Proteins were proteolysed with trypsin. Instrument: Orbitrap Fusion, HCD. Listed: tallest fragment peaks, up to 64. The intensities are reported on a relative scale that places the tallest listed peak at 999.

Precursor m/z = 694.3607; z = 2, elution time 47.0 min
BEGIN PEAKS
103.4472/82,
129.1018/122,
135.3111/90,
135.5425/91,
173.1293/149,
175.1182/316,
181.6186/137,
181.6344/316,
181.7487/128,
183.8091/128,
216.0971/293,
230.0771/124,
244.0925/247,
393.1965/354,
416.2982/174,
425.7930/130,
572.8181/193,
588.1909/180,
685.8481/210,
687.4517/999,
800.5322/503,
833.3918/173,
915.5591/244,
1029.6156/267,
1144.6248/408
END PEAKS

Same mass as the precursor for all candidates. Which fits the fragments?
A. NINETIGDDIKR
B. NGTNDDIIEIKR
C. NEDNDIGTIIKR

C; NEDNDIGTIIKR. Count of matched b and y ions: 2 for A, 2 for B and 10 for C.

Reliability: almost certain
Fragment ions: 687.4517 y6+, 800.5322 y7+, 1144.6248 y10+, 175.1182 y1+, 216.0971 a2+, 1029.6156 y9+, 244.0925 b2+, 915.5591 y8+, 685.8481 p-NH3++, 572.8181 y10++, 588.1909 b5+, 416.2982 y3+, 230.0771 int(DN)